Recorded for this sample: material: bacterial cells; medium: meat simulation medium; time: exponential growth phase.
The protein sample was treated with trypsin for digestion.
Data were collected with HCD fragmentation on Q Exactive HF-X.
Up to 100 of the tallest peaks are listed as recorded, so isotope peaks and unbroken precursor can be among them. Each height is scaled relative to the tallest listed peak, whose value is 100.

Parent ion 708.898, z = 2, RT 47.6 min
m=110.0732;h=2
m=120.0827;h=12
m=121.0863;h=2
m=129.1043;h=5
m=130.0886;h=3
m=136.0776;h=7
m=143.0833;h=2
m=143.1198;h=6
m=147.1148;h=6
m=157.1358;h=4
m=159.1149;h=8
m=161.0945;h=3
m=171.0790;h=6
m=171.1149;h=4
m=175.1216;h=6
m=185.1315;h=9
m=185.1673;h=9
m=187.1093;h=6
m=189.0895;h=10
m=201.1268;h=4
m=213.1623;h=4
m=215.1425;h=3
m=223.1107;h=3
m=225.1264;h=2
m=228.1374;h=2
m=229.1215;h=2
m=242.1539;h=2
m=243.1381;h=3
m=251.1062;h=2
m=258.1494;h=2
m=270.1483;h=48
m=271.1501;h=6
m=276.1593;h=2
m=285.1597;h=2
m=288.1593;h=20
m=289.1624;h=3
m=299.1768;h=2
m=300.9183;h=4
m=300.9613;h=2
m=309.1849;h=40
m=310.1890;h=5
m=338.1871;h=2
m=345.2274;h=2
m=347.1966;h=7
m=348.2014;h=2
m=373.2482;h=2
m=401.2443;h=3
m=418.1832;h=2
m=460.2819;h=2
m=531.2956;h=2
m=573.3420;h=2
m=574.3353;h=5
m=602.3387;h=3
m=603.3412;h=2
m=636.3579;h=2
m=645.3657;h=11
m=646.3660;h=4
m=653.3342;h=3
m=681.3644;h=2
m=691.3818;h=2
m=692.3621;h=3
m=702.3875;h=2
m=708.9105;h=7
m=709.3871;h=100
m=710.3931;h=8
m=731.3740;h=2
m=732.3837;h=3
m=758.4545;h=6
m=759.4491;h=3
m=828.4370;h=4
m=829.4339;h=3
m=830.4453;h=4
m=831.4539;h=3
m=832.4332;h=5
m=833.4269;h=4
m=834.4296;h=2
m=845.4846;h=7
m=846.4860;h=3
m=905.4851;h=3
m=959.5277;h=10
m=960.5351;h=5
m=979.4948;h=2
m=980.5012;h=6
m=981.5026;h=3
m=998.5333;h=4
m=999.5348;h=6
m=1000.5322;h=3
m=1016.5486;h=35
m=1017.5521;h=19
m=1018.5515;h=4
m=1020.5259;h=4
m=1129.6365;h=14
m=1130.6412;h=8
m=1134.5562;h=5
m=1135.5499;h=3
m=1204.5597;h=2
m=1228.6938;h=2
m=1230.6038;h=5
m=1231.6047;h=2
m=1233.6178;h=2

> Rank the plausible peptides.
STVIGNSIANIAEK
Assignment confidence: 99%
Next best: none in contention

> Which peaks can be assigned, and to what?
147.11 y1 +K | 276.16 y2 +E | 347.20 y3 +A | 460.28 y4 +I | 645.37 y6 +AN | 758.45 y7 +I | 845.48 y8 +S | 959.53 y9 +N | 1016.55 y10 +G | 1129.64 y11 +I | 189.09 b2 +ST | 288.16 b3 +V | 401.24 b4 +I | 129.10 y1-H2O | 130.09 y1-NH3 | 258.15 y2-H2O | 998.53 y10-H2O | 171.08 b2-H2O | 270.15 b3-H2O | 161.09 a2 | 373.25 a4 | 143.12 int(IG-CO) | 157.14 int(IA-CO) | 171.11 int(IG) | 185.13 int(IA) | 185.17 int(VI-CO) | 201.13 int(TV) | 213.16 int(VI) | 228.14 int(NI) | 285.16 int(IGN) | 299.18 int(IAN) | 271.15 b3-H2O M+1 | 289.16 b3 M+1 | 348.20 y3 M+1 | 646.37 y6 M+1 | 846.49 y8 M+1 | 960.54 y9 M+1 | 1017.55 y10 M+1 | 1018.55 y10 M+2 | 1130.64 y11 M+1
Probably mixed in: ASGHPNIAFGAGNVQEEVGLR (3+, m/z 708.37): 175.12 y1 | 345.23 y3 | 573.34 y5 | 702.39 y6 | 830.45 y7